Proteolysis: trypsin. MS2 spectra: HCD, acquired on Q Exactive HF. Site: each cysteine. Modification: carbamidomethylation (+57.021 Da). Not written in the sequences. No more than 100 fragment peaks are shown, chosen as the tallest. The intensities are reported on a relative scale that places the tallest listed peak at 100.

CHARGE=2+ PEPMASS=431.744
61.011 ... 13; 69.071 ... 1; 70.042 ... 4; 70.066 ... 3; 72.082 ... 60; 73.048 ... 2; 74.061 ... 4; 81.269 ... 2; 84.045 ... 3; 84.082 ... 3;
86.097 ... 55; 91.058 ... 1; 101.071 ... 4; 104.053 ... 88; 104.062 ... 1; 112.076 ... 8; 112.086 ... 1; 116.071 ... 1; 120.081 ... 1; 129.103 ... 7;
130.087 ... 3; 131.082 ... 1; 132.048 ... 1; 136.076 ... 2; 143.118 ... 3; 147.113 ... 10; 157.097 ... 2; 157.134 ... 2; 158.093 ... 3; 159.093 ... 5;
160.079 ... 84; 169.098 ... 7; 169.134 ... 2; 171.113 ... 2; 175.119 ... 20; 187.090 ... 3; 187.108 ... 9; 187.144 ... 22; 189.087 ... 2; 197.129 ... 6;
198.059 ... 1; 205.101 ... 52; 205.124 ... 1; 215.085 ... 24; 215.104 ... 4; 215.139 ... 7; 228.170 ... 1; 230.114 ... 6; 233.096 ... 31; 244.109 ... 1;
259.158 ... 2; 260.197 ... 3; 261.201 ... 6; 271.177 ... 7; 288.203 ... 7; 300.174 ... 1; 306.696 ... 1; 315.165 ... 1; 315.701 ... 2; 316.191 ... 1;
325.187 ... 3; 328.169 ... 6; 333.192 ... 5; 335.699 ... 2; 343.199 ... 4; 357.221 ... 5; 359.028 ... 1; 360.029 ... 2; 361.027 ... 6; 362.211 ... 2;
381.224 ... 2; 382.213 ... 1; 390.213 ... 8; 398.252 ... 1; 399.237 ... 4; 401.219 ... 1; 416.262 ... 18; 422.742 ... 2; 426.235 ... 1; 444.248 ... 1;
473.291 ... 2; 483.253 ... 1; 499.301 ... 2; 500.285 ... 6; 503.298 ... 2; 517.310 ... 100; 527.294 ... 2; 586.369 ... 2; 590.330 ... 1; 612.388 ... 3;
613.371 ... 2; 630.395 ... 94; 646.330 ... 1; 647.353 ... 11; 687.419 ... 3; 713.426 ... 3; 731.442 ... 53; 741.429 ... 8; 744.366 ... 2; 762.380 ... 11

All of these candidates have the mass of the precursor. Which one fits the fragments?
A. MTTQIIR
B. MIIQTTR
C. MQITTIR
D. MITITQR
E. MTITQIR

E: MTITQIR. Matched b and y ions: 6 for A, 2 for B, 3 for C, 4 for D and 9 for E.

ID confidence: almost certain
Peak annotations: 74.06: immonium T | 84.05: immonium Q-NH3 | 86.10: immonium L/I | 101.07: immonium Q | 104.05: immonium M | 112.09: immonium R-NH3 | 158.09: y1-NH3 | 175.12: y1 | 187.14: internal TI-CO | 197.13: internal TI-H2O | 205.10: a2 | 215.09: b2-H2O | 215.14: internal TI | 230.11: internal TQ | 233.10: b2 | 259.16: y4(2+) | 271.18: y2-NH3 | 288.20: y2 | 306.70: y5-H2O(2+) | 315.70: y5(2+) | 325.19: internal ITQ-H2O | 328.17: b3-H2O | 343.20: internal ITQ | 357.22: y6-H2O(2+) | 398.25: y3-H2O | 399.24: y3-NH3 | 416.26: y3 | 422.74: precursor-H2O(2+) | 444.25: internal TITQ | 499.30: y4-H2O | 500.29: y4-NH3 | 517.31: y4 | 612.39: y5-H2O | 613.37: y5-NH3 | 630.40: y5 | 713.43: y6-H2O | 731.44: y6
Probably co-isolated: VDGSLGWK [z=2] - 147.11: y1 | 215.10: b2 | 333.19: y2 | 390.21: y3 | 503.30: y4 | 590.33: y5 | 647.35: y6 | 762.38: y7